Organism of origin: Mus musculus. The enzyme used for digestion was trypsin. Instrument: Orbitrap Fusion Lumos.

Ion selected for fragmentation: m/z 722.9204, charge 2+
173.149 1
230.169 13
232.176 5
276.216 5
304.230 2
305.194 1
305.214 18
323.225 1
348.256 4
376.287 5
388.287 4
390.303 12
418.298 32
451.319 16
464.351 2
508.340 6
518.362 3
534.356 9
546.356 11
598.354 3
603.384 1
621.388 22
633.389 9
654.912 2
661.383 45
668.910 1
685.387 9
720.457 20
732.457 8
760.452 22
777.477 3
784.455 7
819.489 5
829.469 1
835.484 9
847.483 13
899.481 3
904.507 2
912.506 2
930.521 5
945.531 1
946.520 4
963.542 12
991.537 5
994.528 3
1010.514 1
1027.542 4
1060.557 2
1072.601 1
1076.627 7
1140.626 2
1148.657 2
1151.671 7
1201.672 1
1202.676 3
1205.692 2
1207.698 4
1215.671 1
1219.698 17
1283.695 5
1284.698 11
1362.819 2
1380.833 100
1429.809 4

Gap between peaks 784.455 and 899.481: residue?
That is a gap of 115.026, so it matches aspartate (D) (residue mass 115.027).

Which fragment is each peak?
451.319 is y(1) | 598.354 is y(2) | 685.387 is y(3) | 784.455 is y(4) | 899.481 is y(5) | 1027.542 is y(6) | 418.298 is b(1) | 546.356 is b(2) | 661.383 is b(3) | 760.452 is b(4) | 847.483 is b(5) | 534.356 is y(2)-CH4SO | 621.388 is y(3)-CH4SO | 720.457 is y(4)-CH4SO | 835.484 is y(5)-CH4SO | 963.542 is y(6)-CH4SO | 1010.514 is y(6)-NH3 | 829.469 is b(5)-H2O | 930.521 is b(6)-CH4SO | 390.303 is a(1) | 518.362 is a(2) | 633.389 is a(3) | 732.457 is a(4) | 819.489 is a(5) | 305.214 is intact tag

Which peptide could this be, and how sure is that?
(tmtpro)-LQDVSM(ox)K(tmtpro)
Conf.: confident
Alternative assignments: none close

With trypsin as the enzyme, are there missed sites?
No.

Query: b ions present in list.
b1, b2, b3, b4 and b5.

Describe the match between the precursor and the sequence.
Since the calculated m/z is 722.9199, the error works out to +0.7 ppm.

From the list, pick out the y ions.
y1, y2, y3, y4, y5 and y6.